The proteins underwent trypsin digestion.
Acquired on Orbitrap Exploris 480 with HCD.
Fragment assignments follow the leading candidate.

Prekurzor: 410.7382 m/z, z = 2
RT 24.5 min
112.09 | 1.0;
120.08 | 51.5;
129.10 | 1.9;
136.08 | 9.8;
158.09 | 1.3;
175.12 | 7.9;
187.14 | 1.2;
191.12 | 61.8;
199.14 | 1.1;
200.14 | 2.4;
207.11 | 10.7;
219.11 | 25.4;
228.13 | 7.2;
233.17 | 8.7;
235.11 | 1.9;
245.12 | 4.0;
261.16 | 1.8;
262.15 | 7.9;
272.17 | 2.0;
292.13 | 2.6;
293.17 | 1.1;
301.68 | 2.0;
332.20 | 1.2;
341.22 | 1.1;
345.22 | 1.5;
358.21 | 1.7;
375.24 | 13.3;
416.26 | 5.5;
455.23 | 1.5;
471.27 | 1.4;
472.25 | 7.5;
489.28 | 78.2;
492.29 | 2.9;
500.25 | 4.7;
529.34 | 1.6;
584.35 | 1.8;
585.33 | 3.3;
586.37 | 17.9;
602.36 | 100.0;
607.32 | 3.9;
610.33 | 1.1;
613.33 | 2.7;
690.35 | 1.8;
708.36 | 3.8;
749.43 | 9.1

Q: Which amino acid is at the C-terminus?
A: Arginine, R.

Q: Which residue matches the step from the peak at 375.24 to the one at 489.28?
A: Between the peaks lies a gap of 114.04, matching asparagine (N), for which the residue mass is 114.04.

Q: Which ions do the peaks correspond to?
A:
- 175.12: y1
- 262.15: y2
- 375.24: y3
- 489.28: y4
- 602.36: y5
- 301.68: y5(2+)
- 749.43: y6
- 219.11: b2
- 332.20: b3
- 158.09: y1-NH3
- 245.12: y2-NH3
- 358.21: y3-NH3
- 471.27: y4-H2O
- 472.25: y4-NH3
- 584.35: y5-H2O
- 585.33: y5-NH3
- 293.17: y5-NH3(2+)
- 191.12: a2
- 200.14: int IN-CO
- 228.13: int IN
- 233.17: int FI-CO
- 261.16: int FI
- 341.22: int INI
- 112.09: imm R-NH3
- 120.08: imm F

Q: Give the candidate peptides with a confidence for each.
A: AFINISR
Match confidence: 98%
Alternatives: none close